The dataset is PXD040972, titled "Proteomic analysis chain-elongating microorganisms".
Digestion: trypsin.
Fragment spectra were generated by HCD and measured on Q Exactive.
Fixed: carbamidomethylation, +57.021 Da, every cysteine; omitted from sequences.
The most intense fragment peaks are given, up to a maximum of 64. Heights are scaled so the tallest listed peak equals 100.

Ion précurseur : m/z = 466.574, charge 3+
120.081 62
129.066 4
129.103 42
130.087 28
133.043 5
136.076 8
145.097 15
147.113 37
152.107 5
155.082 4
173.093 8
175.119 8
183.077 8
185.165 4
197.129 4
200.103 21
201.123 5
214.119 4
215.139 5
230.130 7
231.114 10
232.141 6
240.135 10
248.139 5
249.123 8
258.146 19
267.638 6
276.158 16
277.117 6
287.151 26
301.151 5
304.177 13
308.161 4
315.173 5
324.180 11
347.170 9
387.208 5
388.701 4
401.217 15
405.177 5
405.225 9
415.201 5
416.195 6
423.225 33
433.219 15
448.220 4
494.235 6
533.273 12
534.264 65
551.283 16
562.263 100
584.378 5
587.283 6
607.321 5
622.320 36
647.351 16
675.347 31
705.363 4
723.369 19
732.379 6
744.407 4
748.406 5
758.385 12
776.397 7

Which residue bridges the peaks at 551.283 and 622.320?
They sit 71.037 apart, and that matches alanine (A) (residue mass 71.037).

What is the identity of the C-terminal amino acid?
It is lysine (K).

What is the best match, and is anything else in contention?
FREELTAQFEK
ID confidence: 99%

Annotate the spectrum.
562.263 is b(4)+, 534.264 is a(4)+, 120.081 is F immonium, 129.103 is y(1)-H2O+, 147.113 is y(1)+, 622.320 is y(5)+, 423.225 is y(3)+, 675.347 is b(5)+, 130.087 is y(1)-NH3+, 287.151 is b(2)-NH3+, 200.103 is int AQ, 723.369 is y(6)+, 258.146 is y(2)-H2O+, 551.283 is y(4)+, 276.158 is y(2)+, 647.351 is a(5)+, 145.097 is int TA-CO, 433.219 is b(3)+, 304.177 is b(2)+, 758.385 is b(6)-H2O+, 533.273 is y(4)-H2O+, 347.170 is int AQF, 405.225 is a(3)+, 249.123 is int FE-CO, 173.093 is int TA, 776.397 is b(6)+, 277.117 is int FE, 416.195 is b(3)-NH3+, 301.151 is int TAQ, 215.139 is int LT, 405.177 is int QFE, 705.363 is y(6)-H2O+, 197.129 is int LT-H2O, 388.701 is b(6)++, 448.220 is int TAQF, 155.082 is int TA-H2O